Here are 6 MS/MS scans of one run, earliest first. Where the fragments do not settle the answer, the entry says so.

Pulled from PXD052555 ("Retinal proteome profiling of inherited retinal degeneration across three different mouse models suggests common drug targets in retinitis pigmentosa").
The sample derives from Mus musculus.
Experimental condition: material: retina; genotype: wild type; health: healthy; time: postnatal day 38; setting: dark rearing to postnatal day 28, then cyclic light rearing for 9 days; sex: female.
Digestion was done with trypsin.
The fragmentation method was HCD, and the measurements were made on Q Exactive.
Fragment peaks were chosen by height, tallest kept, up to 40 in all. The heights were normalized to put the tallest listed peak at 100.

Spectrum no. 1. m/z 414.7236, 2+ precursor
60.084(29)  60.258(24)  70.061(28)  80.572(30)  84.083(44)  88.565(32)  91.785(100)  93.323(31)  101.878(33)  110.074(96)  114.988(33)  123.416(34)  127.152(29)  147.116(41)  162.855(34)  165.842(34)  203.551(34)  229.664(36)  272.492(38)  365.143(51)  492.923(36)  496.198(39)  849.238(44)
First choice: RPPLMASG
Assignment confidence: 60%
Peak identities: 365.143 y4

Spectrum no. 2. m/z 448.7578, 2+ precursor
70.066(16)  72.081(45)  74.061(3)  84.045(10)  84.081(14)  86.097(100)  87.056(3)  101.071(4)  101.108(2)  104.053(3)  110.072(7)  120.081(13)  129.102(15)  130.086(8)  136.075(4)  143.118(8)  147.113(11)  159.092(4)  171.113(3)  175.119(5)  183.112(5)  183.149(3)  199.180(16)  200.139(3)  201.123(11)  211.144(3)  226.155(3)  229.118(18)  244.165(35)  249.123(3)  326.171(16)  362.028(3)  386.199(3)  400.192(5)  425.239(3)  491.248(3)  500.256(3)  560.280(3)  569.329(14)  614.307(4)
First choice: LDVPLDPK
Assignment confidence: 98%
Modified residues: none
Formula: C41H69N9O13
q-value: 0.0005
Organism: Mus musculus
Peak identities: 70.066 imm. P, 72.081 imm. V, 84.081 imm. K-NH3, 86.097 imm. L/I, 101.108 imm. K, 129.102 y1-H2O, 130.086 y1-NH3, 147.113 y1, 183.149 int PL-CO, 201.123 a2, 211.144 int PL, 226.155 y2-H2O, 229.118 b2, 244.165 y2, 326.171 int PLD, 425.239 b4, 569.329 y5

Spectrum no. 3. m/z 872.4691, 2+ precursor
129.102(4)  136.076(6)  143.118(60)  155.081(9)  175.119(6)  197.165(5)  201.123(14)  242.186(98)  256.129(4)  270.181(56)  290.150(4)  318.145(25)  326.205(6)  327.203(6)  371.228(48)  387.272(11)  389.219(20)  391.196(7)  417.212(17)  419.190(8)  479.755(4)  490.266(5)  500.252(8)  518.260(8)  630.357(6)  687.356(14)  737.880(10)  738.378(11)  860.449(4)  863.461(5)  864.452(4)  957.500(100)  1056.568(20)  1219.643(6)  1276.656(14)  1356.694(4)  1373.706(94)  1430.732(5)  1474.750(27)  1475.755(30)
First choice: [Carbamidomethyl]-LVTPGYVPTEQDVLR
Assignment confidence: 70%
Peak identities: 136.076 imm. Y, 143.118 a1, 155.081 int PG, 175.119 y1, 201.123 int VT, 242.186 a2, 256.129 int TPG, 270.181 b2, 318.145 int PGY, 371.228 b3, 387.272 y3, 417.212 int PGYV, 419.190 int TPGY, 630.357 y5, 687.356 y12^2, 737.880 y13^2, 738.378 y13^2 isotope, 860.449 y7, 863.461 prec-H2O^2, 957.500 y8, 1056.568 y9, 1276.656 y11, 1373.706 y12, 1474.750 y13, 1475.755 y13 isotope

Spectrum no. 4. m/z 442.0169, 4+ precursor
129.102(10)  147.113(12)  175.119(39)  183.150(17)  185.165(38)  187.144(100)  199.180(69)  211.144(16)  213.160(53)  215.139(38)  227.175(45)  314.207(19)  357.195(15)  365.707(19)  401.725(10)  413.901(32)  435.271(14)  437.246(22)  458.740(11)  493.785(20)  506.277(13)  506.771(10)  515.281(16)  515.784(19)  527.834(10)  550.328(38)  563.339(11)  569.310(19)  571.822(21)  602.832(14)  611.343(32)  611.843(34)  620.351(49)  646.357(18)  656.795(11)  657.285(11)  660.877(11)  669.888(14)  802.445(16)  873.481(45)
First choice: TLVLVPLLAN[Deamidated]NRERR
Assignment confidence: 90%
Alternatives: TLVLVPLLANN[Deamidated]RERR, probability 5%
Positional isomers that this scan does not fully resolve.
Modified residues: deamidation on N10
Formula: C77H137N25O22
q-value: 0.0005
Organism: Mus musculus
Peak identities under the best match: 175.119 y1, 183.150 int PL-CO, 185.165 int LV-CO, 187.144 a2, 199.180 int LL-CO, 211.144 int PL, 213.160 int LV, 215.139 b2, 227.175 int LL, 314.207 b3, 357.195 y5-NH3^2, 365.707 y5^2, 413.901 y10^3, 458.740 y7^2, 506.277 y8-H2O^2, 506.771 y8-NH3^2, 515.281 y8^2, 515.784 y8^2 isotope, 571.822 y9^2, 611.343 y10-H2O^2, 611.843 y10-NH3^2, 620.351 y10^2, 660.877 y11-H2O^2, 669.888 y11^2

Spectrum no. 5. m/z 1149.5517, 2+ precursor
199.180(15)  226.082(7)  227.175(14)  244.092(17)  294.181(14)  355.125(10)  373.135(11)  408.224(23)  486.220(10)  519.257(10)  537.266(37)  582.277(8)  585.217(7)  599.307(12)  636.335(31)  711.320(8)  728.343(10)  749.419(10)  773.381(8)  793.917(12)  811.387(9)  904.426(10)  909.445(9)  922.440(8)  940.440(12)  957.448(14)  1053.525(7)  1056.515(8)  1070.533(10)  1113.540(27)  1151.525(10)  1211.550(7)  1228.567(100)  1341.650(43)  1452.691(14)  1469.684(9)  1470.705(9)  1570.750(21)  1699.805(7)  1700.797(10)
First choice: LLENEETQIN[Deamidated]GFC[Carbamidomethyl]IVENFK
Assignment confidence: 99%
Modified residues: deamidation on N10 and carbamidomethylation on C13
Formula: C101H156N24O35S
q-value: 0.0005
Organism: Mus musculus
Peak identities: 199.180 a2, 226.082 int EN-H2O, 227.175 b2, 244.092 int EN, 294.181 y2, 355.125 int ENE-H2O, 373.135 int ENE, 408.224 y3, 486.220 int LENE, 519.257 y4-H2O, 537.266 y4, 582.277 b5-NH3, 599.307 b5, 636.335 y5, 711.320 b6-NH3, 728.343 b6, 749.419 y6, 811.387 b7-H2O, 909.445 y7, 957.448 b8, 1056.515 y8, 1070.533 b9, 1113.540 y9, 1211.550 y10-NH3, 1228.567 y10, 1341.650 y11, 1452.691 y12-NH3, 1570.750 y13, 1699.805 y14, 1700.797 y14 isotope

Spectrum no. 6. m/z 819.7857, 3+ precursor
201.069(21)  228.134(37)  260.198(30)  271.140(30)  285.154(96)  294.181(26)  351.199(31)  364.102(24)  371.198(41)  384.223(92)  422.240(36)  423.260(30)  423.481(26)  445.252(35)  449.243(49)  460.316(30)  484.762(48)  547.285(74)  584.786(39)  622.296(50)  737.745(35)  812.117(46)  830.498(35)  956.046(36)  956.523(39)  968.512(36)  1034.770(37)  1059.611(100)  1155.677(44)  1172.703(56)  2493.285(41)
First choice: [Carbamidomethyl]-VQVYPPVGAMSVLTQLQESLLK
Assignment confidence: 35%
Peak identities: 228.134 int QV, 260.198 y2, 285.154 b2, 294.181 int PPV, 384.223 b3, 422.240 int PPVGA, 460.316 y4, 547.285 b4, 830.498 y7, 956.046 y18^2, 968.512 b9, 1059.611 y9, 1155.677 y10-NH3, 1172.703 y10